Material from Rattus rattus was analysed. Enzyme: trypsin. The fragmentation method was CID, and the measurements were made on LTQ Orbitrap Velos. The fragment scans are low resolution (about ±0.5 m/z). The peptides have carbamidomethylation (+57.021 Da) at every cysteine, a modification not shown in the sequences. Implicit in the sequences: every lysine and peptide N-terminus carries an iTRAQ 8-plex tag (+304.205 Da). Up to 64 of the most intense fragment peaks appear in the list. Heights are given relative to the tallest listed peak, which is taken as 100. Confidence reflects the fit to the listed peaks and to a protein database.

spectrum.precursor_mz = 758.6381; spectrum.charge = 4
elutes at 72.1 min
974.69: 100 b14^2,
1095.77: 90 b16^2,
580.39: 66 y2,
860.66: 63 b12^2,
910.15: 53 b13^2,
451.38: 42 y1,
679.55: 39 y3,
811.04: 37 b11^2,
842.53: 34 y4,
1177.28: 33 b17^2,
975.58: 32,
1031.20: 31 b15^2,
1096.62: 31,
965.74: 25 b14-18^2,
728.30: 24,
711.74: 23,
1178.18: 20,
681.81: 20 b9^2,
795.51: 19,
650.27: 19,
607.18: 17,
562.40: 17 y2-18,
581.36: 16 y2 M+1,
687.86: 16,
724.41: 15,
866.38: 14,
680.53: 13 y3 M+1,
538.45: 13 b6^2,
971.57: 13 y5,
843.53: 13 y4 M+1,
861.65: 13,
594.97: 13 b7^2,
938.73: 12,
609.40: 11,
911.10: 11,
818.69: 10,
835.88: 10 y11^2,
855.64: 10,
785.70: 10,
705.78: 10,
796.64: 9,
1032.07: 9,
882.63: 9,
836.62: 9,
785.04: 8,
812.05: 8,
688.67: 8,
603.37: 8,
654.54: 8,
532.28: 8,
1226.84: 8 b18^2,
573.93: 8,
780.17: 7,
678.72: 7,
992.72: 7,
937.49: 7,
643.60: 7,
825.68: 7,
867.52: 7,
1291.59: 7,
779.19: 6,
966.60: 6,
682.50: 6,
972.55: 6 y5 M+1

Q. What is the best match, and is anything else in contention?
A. HM[+15.9949]ELEDISSEEVVELEYVEK (confident, 99%)

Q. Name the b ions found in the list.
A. b6, b7, b9, b11, b12, b13, b14, b15, b16, b17 and b18.